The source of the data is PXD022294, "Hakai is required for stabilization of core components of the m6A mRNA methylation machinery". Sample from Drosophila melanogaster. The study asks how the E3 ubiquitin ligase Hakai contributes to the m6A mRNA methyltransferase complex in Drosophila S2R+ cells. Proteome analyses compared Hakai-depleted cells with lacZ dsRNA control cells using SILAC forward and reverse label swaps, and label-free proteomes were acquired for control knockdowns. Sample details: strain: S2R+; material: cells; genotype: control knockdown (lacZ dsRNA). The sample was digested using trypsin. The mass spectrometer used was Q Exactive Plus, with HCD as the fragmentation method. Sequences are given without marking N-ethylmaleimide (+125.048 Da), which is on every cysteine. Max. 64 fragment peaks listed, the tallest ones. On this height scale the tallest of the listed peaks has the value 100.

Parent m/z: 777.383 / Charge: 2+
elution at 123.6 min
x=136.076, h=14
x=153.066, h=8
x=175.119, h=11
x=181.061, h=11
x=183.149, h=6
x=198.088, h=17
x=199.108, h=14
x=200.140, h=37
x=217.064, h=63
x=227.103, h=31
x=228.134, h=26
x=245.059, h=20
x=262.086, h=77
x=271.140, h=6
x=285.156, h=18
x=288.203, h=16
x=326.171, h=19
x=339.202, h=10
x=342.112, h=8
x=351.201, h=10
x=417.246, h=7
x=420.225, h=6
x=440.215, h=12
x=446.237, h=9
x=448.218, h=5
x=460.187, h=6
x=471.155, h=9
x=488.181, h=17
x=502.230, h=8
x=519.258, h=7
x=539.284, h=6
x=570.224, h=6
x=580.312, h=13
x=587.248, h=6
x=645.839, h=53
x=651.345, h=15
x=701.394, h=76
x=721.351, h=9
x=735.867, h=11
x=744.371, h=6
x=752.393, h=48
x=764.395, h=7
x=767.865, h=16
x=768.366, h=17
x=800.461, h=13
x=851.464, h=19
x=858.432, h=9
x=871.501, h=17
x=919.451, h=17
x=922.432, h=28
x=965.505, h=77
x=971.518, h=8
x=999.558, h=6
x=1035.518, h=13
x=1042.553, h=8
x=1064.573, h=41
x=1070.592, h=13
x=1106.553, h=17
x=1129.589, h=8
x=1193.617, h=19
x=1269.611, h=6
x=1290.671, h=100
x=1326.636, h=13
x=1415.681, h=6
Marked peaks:
136.076	immonium Y
200.140	a2
228.134	b2
285.156	b3
420.225	a4
446.237	y4
448.218	b4
502.230	b5-NH3
519.258	b5
858.432	y8-CH4SO
922.432	y8
971.518	y9-CH4SO
1035.518	y9
1042.553	y10-CH4SO
1106.553	y10
1269.611	y11
1326.636	y12
Candidates, best first:
1. NLGYAISEM[Oxidation]INNAK (confidence 0.90)
Share of listed intensity explained: 19% | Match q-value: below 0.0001 | Measured neutral mass: 1552.751 Da
Looks chimeric with: M[Oxidation]NPEVNVTAYELR (2+, m/z 776.38): y1 175.119, b2 262.086, y2 288.203, y3 417.246, b4 488.181, y4 580.312, b5 587.248, y5 651.345, y6 752.393, y7 851.464, y8 965.505, y9 1064.573, y10 1193.617, y11 1290.671